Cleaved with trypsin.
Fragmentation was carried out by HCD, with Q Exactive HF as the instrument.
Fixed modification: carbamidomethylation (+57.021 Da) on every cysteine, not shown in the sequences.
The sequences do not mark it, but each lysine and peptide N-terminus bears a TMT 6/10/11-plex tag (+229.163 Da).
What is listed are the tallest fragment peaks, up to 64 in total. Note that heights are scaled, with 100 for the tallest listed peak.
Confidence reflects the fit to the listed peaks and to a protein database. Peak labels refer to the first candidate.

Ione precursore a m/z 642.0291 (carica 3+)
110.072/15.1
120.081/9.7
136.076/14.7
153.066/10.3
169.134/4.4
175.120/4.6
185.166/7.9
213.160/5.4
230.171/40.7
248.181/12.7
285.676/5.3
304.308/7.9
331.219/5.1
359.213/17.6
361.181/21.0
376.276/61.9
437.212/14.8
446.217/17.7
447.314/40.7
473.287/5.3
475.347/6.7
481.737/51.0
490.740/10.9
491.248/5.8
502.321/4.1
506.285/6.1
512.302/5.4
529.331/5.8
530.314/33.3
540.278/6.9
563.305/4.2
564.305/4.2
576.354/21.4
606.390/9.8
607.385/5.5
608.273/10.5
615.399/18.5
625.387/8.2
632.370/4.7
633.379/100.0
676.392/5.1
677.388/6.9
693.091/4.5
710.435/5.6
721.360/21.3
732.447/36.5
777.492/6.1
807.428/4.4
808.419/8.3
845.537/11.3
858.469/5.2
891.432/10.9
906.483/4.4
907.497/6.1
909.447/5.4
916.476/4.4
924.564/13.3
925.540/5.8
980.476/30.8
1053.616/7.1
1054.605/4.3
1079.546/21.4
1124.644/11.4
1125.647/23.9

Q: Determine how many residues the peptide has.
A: The peptide is 14 residues long.

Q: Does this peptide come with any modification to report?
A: Yes. To be listed: oxidation on M2.

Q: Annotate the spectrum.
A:
  185.166 internal VL-CO
  213.160 internal VL
  230.171 intact tag
  376.276 y1
  447.314 y2
  576.354 y3
  608.273 b3
  633.379 y4
  721.360 b4
  732.447 y5
  845.537 y6
  891.432 b6-H2O
  909.447 b6
  916.476 b7-CH4SO
  980.476 b7
  1079.546 b8

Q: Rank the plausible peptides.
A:
1. CM[+15.9949]ALSTAVLVGEAK | 99%

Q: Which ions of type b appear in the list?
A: b3, b4, b6, b7 and b8.

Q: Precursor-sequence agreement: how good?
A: Calculation gives m/z 642.0264, hence an error of +4.1 ppm.